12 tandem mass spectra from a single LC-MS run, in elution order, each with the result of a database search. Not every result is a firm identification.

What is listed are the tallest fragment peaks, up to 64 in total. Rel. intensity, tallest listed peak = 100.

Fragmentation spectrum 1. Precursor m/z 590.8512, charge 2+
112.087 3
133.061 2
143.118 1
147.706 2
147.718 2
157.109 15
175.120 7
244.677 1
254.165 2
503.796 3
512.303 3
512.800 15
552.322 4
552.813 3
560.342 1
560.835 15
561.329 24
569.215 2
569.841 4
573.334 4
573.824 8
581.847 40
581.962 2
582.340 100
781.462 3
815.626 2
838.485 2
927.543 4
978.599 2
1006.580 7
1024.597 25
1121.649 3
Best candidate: RPGSLGAK(me)GPAR
Conf.: 30%
Also possible: n/a
Identified fragments:
| m/z | ion |
|---|---|
| 582.340 | prec-NH3++ |
| 581.847 | prec-H2O++ |
| 1024.597 | y11 |
| 512.800 | y11++ |
| 157.109 | y1-H2O |
| 175.120 | y1 |
| 1006.580 | b11 |
| 927.543 | y10 |
| 503.796 | b11++ |
| 112.087 | R-NH3 immonium |
| 781.462 | b8 |
| 838.485 | b9 |
| 254.165 | b2 |

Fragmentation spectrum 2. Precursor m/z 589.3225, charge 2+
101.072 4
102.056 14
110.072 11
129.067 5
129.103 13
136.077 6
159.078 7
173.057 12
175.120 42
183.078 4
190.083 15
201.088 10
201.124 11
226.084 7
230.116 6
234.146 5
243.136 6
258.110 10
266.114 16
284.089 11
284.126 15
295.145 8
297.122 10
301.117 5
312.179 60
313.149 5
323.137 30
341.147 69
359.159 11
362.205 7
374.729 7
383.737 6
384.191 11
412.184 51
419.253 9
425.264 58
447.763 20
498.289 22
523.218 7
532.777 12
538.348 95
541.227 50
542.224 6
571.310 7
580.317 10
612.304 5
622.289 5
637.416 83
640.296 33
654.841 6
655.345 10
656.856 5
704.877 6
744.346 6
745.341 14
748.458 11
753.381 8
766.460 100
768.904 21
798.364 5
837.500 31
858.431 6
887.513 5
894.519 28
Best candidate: (pyro)-EATGAEVLIHR
Conf.: 75%
Also possible: n/a
Identified fragments:
| m/z | ion |
|---|---|
| 766.460 | y6 |
| 538.348 | y4 |
| 637.416 | y5 |
| 341.147 | b4 |
| 312.179 | y2 |
| 425.264 | y3 |
| 412.184 | b5 |
| 541.227 | b6 |
| 175.120 | y1 |
| 640.296 | b7 |
| 837.500 | y7 |
| 323.137 | b4-H2O |
| 894.519 | y8 |
| 498.289 | y9++ |
| 447.763 | y8++ |
| 266.114 | b3-H2O |
| 284.126 | b3 |
| 102.056 | E immonium |
| 359.159 | TGAE internal |
| 110.072 | H immonium |
| 384.191 | a5 |
| 580.317 | prec-H2O++ |
| 201.088 | AE internal |
| 258.110 | GAE internal |
| 419.253 | y7++ |
| 753.381 | b8 |
| 159.078 | TG internal |
| 374.729 | y6-H2O++ |
| 523.218 | b6-H2O |
| 383.737 | y6++ |
| 230.116 | ATG internal |
| 129.067 | GA internal |
| 622.289 | b7-H2O |
| 612.304 | a7 |
| 183.078 | b2 |
| 101.072 | GA-CO internal |

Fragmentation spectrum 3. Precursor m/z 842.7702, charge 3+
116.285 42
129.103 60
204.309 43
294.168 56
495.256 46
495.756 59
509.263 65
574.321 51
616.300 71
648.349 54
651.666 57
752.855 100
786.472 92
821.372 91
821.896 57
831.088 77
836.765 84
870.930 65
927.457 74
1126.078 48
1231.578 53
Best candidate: HRPQFTPH(ox)VDTGDHVIVINAEK
Conf.: 20%
Also possible: HRP(ox)QFTPHVDTGDHVIVINAEK [5%]; HRPQFTP(ox)HVDTGDHVIVINAEK [5%]
These differ only in where the modification sits.
Identified fragments (first sequence):
| m/z | ion |
|---|---|
| 752.855 | b13++ |
| 786.472 | y7 |
| 821.372 | b14++ |
| 836.765 | prec-H2O+++ |
| 927.457 | b16++ |
| 616.300 | b10++ |
| 509.263 | b8++ |
| 870.930 | b15++ |
| 129.103 | y1-H2O |
| 294.168 | b2 |
| 648.349 | y12++ |
| 1231.578 | b10 |
| 574.321 | y5 |
| 1126.078 | b20++ |

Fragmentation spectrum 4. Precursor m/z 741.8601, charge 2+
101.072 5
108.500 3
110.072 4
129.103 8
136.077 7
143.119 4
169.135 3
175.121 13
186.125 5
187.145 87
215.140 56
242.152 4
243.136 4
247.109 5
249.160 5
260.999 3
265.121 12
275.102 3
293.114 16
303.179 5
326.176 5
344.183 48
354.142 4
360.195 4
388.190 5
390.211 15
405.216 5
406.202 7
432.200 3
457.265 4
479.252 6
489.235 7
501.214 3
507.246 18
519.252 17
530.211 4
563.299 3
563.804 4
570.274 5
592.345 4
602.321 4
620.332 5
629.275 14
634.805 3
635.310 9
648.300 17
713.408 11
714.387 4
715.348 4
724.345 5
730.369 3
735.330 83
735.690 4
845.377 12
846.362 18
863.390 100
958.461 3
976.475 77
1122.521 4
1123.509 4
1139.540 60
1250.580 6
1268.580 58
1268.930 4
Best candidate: ITEIYEGTSEGQR
Conf.: 75%
Also possible: n/a
Identified fragments:
| m/z | ion |
|---|---|
| 863.390 | y8 |
| 187.145 | a2 |
| 976.475 | b9-H2O |
| 1139.540 | y10 |
| 1268.580 | y11 |
| 215.140 | b2 |
| 344.183 | b3 |
| 846.362 | y8-NH3 |
| 507.246 | TEIY internal |
| 293.114 | YE internal |
| 175.121 | y1 |
| 845.377 | y8-H2O |
| 265.121 | YE-CO internal |
| 136.077 | Y immonium |
| 406.202 | EIY internal |
| 1250.580 | y11-H2O |
| 620.332 | b5 |
| 101.072 | Q immonium |
| 326.176 | b3-H2O |
| 388.190 | EIY-H2O internal |
| 303.179 | y2 |
| 570.274 | y10++ |
| 1122.521 | y10-NH3 |
| 360.195 | y3 |
| 457.265 | b4 |
| 1123.509 | b10 |
| 243.136 | EI internal |
| 602.321 | b5-H2O |
| 432.200 | y8++ |
| 275.102 | YE-H2O internal |

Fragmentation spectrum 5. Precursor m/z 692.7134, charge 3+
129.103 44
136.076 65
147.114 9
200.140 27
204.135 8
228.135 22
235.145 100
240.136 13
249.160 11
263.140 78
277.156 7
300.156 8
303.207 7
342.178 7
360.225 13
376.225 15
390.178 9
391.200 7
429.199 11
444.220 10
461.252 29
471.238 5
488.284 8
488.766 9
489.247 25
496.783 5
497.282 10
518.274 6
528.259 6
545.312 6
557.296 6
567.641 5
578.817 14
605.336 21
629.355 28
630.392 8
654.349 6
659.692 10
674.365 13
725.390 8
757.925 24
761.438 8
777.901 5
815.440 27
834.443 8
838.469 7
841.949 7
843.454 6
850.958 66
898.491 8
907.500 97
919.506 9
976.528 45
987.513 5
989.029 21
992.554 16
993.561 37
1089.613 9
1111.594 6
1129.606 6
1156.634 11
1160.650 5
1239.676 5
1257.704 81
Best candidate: VYLVDEKS(-h2o)AIGGTMVRLDK
Conf.: 35%
Also possible: VYLVD(-h2o)EKSAIGGTMVRLDK [35%]; VYLVDE(-h2o)KSAIGGTMVRLDK [20%]
These differ only in where the modification sits.
Identified fragments (first sequence):
| m/z | ion |
|---|---|
| 235.145 | a2 |
| 907.500 | y17++ |
| 263.140 | b2 |
| 850.958 | y16++ |
| 136.076 | Y immonium |
| 976.528 | y9 |
| 129.103 | y1-H2O |
| 228.135 | IGG internal |
| 605.336 | y17+++ |
| 989.029 | y18++ |
| 376.225 | b3 |
| 249.160 | YL-CO internal |
| 659.692 | y18+++ |
| 1089.613 | y10 |
| 488.766 | y9++ |
| 147.114 | y1 |
| 919.506 | y8 |
| 761.438 | y6 |
| 898.491 | y17-H2O++ |
| 630.392 | y5 |
| 841.949 | y16-H2O++ |
| 277.156 | YL internal |
| 545.312 | y10++ |
| 567.641 | y16+++ |
| 1160.650 | y11 |
| 987.513 | b9 |

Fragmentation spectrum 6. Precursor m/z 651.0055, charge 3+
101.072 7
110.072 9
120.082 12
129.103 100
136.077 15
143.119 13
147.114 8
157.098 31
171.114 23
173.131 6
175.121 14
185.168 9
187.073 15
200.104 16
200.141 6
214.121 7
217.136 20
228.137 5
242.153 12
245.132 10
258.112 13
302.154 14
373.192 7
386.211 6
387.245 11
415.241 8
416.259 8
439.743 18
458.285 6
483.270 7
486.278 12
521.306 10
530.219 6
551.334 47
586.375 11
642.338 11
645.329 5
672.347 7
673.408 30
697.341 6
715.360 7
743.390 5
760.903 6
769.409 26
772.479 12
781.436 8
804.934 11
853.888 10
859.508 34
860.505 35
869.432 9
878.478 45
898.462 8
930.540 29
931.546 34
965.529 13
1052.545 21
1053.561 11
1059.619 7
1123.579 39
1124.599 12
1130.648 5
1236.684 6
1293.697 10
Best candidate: GVGEAPFGIASSPTEPGHLK
Conf.: 99%
Also possible: n/a
Identified fragments:
| m/z | ion |
|---|---|
| 129.103 | a2 |
| 551.334 | y5 |
| 878.478 | y8 |
| 1123.579 | y11 |
| 157.098 | b2 |
| 769.409 | y15++ |
| 171.114 | GI internal |
| 1052.545 | y10 |
| 217.136 | PF-CO internal |
| 439.743 | y8++ |
| 187.073 | GE internal |
| 302.154 | PFG internal |
| 143.119 | GI-CO internal |
| 965.529 | y9 |
| 258.112 | GEA internal |
| 242.153 | GIA internal |
| 120.082 | F immonium |
| 486.278 | PFGIA internal |
| 804.934 | y16++ |
| 1293.697 | y13 |
| 245.132 | PF internal |
| 110.072 | H immonium |
| 147.114 | y1 |
| 781.436 | y7 |
| 715.360 | b8 |
| 373.192 | APFG internal |
| 214.121 | b3 |
| 1236.684 | y12 |
| 697.341 | b8-H2O |
| 760.903 | y15-NH3++ |
| 645.329 | prec-NH3+++ |

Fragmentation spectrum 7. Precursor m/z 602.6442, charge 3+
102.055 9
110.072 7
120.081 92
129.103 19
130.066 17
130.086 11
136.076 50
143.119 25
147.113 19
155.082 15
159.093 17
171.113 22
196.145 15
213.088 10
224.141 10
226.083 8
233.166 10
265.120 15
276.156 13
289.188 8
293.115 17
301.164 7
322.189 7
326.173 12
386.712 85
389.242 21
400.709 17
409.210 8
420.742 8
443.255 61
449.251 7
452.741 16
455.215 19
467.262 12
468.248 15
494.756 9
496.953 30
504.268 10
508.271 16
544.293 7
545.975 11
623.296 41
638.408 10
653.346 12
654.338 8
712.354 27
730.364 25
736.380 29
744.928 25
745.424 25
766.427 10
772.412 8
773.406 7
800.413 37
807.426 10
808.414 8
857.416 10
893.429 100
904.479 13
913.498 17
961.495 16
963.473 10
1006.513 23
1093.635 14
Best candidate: QIKD(-h2o)WFIYEPDLEK
Conf.: 80%
Also possible: n/a
Identified fragments:
| m/z | ion |
|---|---|
| 893.429 | y7 |
| 120.081 | F immonium |
| 136.076 | Y immonium |
| 800.413 | b6 |
| 712.354 | y6-H2O |
| 730.364 | y6 |
| 1006.513 | y8 |
| 389.242 | y3 |
| 455.215 | EPDL internal |
| 147.113 | y1 |
| 129.103 | y1-H2O |
| 293.115 | YE internal |
| 159.093 | W immonium |
| 400.709 | b6++ |
| 913.498 | b7 |
| 265.120 | YE-CO internal |
| 276.156 | y2 |
| 653.346 | b5 |
| 326.173 | PDL internal |
| 467.262 | b4 |
| 130.086 | y1-NH3 |
| 224.141 | b2-H2O |
| 504.268 | y4 |
| 213.088 | PD internal |
| 102.055 | E immonium |
| 494.756 | y8-H2O++ |
| 772.412 | a6 |
| 449.251 | b4-H2O |
| 301.164 | y5++ |

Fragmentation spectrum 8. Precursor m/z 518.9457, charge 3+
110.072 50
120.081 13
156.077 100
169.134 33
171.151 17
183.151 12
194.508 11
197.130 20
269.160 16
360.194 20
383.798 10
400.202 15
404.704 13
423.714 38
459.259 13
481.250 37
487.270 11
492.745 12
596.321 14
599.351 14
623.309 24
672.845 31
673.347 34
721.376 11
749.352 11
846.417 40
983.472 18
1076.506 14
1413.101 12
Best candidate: LPVYVHPDFFALH
Conf.: 99%
Also possible: n/a
Identified fragments:
| m/z | ion |
|---|---|
| 156.077 | y1 |
| 110.072 | H immonium |
| 846.417 | y7 |
| 423.714 | y7++ |
| 481.250 | y12+++ |
| 673.347 | y11++ M+1 |
| 169.134 | PV-CO internal |
| 672.845 | y11++ |
| 623.309 | y10++ |
| 197.130 | PV internal |
| 360.194 | PVY internal |
| 983.472 | y8 |
| 269.160 | y2 |
| 400.202 | YVH internal |
| 596.321 | PVYVH internal |
| 459.259 | PVYV internal |
| 120.081 | F immonium |
| 183.151 | a2 |
| 749.352 | y6 |
| 721.376 | y12++ |
| 487.270 | y4 |

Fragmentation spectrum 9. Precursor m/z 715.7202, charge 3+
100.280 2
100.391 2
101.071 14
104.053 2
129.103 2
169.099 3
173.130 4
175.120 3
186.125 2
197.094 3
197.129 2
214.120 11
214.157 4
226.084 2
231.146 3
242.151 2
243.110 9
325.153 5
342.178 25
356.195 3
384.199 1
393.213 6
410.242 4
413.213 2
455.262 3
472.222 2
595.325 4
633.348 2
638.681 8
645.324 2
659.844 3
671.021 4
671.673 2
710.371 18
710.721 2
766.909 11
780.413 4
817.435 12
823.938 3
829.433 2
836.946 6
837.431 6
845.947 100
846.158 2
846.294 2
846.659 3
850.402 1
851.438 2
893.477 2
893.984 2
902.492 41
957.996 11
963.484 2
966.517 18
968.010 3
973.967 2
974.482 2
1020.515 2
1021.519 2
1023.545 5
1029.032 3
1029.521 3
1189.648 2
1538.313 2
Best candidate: VNQIGTLTETLEAID(me)MARR
Conf.: 65%
Also possible: VNQIGTLTETLEAIDMAR(me)R [20%]
These differ only in where the modification sits.
Identified fragments (first sequence):
| m/z | ion |
|---|---|
| 845.947 | y15++ |
| 902.492 | y16++ |
| 342.178 | b3 |
| 710.371 | y12++ |
| 966.517 | y17++ |
| 101.071 | Q immonium |
| 817.435 | y14++ |
| 766.909 | y13++ |
| 957.996 | y17-NH3++ |
| 214.120 | b2 |
| 243.110 | NQ internal |
| 837.431 | y15-NH3++ |
| 836.946 | y15-H2O++ |
| 1023.545 | y18++ |
| 325.153 | b3-NH3 |
| 595.325 | y10++ |
| 214.157 | QI-CO internal |
| 659.844 | y11++ |
| 175.120 | y1 |
| 197.094 | b2-NH3 |
| 455.262 | b4 |
| 356.195 | NQI internal |
| 893.984 | y16-NH3++ |
| 645.324 | y5-NH3 |
| 186.125 | a2 |
| 829.433 | y7-NH3 |
| 104.053 | M immonium |
| 1189.648 | y10 |
| 242.151 | QI internal |
| 893.477 | y16-H2O++ |
| 413.213 | NQIG internal |

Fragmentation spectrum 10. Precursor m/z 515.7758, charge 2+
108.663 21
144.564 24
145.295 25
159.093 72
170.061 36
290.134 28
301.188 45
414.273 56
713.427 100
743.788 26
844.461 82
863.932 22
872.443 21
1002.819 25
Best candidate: WMALDIGPK
Conf.: 99%
Also possible: n/a
Identified fragments:
| m/z | ion |
|---|---|
| 713.427 | y7 |
| 844.461 | y8 |
| 159.093 | W immonium |
| 414.273 | y4 |
| 301.188 | y3 |
| 290.134 | a2 |

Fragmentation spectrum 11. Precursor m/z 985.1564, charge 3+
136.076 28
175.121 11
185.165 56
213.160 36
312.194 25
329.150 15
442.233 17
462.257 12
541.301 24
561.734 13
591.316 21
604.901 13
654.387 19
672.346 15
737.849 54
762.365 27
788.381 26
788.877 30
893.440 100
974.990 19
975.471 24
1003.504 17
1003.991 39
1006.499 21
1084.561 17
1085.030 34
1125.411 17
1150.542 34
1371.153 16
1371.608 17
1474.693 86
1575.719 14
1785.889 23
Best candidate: LVAGAEIMYGYPITPQNEIMHYWTR
Conf.: 90%
Also possible: n/a
Identified fragments:
| m/z | ion |
|---|---|
| 893.440 | y14++ |
| 1474.693 | y11 |
| 185.165 | a2 |
| 737.849 | y11++ |
| 213.160 | b2 |
| 1085.030 | y17++ |
| 1150.542 | y18++ |
| 788.877 | y12++ M+1 |
| 136.076 | Y immonium |
| 762.365 | y5 |
| 788.381 | y12++ |
| 312.194 | PIT internal |
| 541.301 | b6 |
| 1785.889 | y14 |
| 1006.499 | y7 |
| 654.387 | b7 |
| 974.990 | y15++ |
| 1003.504 | y16++ |
| 1371.153 | y23++ |
| 329.150 | AGAE internal |
| 1575.719 | y12 |
| 462.257 | y3 |
| 175.121 | y1 |

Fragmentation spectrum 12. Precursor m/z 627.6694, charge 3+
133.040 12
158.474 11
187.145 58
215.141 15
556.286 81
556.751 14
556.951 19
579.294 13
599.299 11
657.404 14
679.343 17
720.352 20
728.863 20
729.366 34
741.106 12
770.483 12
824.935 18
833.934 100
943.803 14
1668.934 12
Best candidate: TLPLVAEYADILQIGAR + a potassium ion in place of a proton (+37.956 Da) (site open)
Conf.: 40%
Also possible: n/a
Identified fragments:
| m/z | ion |
|---|---|
| 833.934 | y15++ |
| 187.145 | a2 |
| 729.366 | y13++ M+1 |
| 720.352 | y13-NH3++ |
| 728.863 | y13++ |
| 824.935 | y15-H2O++ |
| 679.343 | y12++ |
| 215.141 | b2 |
| 657.404 | y6 |
| 579.294 | y10++ |
| 770.483 | y7 |

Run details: The origin of the sample is Desulfofundulus sp. TPOSR. Conditions of this sample: strain: TPOSR (DSM 110707); genome: GCF_011393055.1; material: cells; treatment: lactate (20 mM) as electron donor; time: mid-exponential phase. The peptides come from proteins digested with trypsin. Spectra from Orbitrap Exploris 480, fragmentation method HCD.